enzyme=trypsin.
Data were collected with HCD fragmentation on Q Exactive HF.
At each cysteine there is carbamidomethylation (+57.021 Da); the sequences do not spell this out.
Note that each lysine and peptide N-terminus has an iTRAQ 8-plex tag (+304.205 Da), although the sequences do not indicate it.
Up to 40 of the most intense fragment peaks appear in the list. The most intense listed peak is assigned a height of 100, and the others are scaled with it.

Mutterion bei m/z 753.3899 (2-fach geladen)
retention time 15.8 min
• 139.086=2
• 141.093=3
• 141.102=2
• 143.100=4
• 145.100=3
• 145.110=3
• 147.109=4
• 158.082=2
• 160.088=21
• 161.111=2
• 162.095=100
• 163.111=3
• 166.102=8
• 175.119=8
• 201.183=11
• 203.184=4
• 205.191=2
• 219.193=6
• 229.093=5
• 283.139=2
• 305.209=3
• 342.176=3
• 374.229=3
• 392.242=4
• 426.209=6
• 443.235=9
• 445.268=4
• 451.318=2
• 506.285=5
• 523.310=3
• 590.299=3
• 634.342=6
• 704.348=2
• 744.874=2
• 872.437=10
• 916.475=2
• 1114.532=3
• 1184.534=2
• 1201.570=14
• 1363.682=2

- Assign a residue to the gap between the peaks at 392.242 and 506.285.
  A residue mass of 114.043, that of asparagine (N), matches the observed gap of 114.043.

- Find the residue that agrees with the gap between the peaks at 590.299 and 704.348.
  It works out to 114.049, which fits asparagine (N) (residue mass 114.043).

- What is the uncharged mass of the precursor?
  By the relation M = (m/z − 1.00728) × 2, M is 1504.765 Da.

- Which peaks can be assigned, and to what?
  - 175.119: y1
- 283.139: internal-PAN
- 305.209: whole tag
- 392.242: b1
- 426.209: y4-NH3
- 443.235: y4
- 506.285: b2
- 590.299: y5
- 634.342: b3
- 704.348: y6
- 744.874: precursor-NH3 2+
- 872.437: y8
- 916.475: b6
- 1114.532: y10

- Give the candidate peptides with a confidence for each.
  SNQPANFPGNR
Posterior probability: 0.99
Competing matches: nothing close

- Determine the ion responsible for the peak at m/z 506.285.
  It is b2 at m/z 506.285: the first 2 residues (SN), charge 1+.

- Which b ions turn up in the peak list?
  b1, b2, b3 and b6.